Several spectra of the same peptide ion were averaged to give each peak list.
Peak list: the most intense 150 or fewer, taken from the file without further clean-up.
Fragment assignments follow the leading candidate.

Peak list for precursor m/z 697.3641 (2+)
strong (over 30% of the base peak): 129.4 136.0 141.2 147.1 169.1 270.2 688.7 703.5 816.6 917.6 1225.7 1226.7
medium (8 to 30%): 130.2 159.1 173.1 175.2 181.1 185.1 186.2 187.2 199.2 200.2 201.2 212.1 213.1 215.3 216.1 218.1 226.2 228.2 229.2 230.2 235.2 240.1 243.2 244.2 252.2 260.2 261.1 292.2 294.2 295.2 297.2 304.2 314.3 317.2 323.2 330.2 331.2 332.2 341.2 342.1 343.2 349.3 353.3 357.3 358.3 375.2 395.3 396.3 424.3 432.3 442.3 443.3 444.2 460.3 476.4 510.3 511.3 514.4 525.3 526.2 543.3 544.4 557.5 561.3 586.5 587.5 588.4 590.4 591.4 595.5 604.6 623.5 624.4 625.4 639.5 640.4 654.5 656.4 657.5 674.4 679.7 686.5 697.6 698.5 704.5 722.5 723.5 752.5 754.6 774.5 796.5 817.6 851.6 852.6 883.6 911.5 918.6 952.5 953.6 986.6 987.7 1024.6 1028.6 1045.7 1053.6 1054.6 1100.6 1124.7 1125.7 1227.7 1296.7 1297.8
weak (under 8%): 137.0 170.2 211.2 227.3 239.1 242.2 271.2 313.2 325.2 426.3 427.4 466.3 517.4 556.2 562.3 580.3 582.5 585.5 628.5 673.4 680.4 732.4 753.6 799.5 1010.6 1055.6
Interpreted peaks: y1 +K = 147.1; y2 +F = 294.2; y3 +T = 395.3; y4 +D = 510.3; y5 +L = 623.5; y6 +V = 722.5; y7 +E = 851.6; y7++ = 426.3; y8 +T = 952.5; y9 +T = 1053.6; y10 +A = 1124.7; y11 +T = 1225.7; y12 +A = 1296.7; b2 +PA = 169.1; b3 +T = 270.2; b4 +A = 341.2; b5 +T = 442.3; b6 +T = 543.3; b11 = 1100.6; b3-H2O = 252.2; b4-H2O = 323.2; b5-H2O = 424.3; b6-H2O = 525.3; a2 = 141.2; a3 = 242.2; a4 = 313.2; parent-H2O++ = 688.7; y4 iso1 = 511.3; y6 iso1 = 723.5; y7 iso1 = 852.6; y11 iso1 = 1226.7
Peptide: PATATTEVLDTFK
Confidence: 99%
Lower-ranked matches: nothing close
Modifications: none | Molecular formula: C62H100N14O22 | Monoisotopic mass: 1392.7137 Da | Explained intensity: 30% | Bond coverage: 12 of 12

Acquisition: Sample origin: Zea mays. Fragmentation was carried out by HCD. Fragment masses are of low resolution, good to about 0.5 m/z.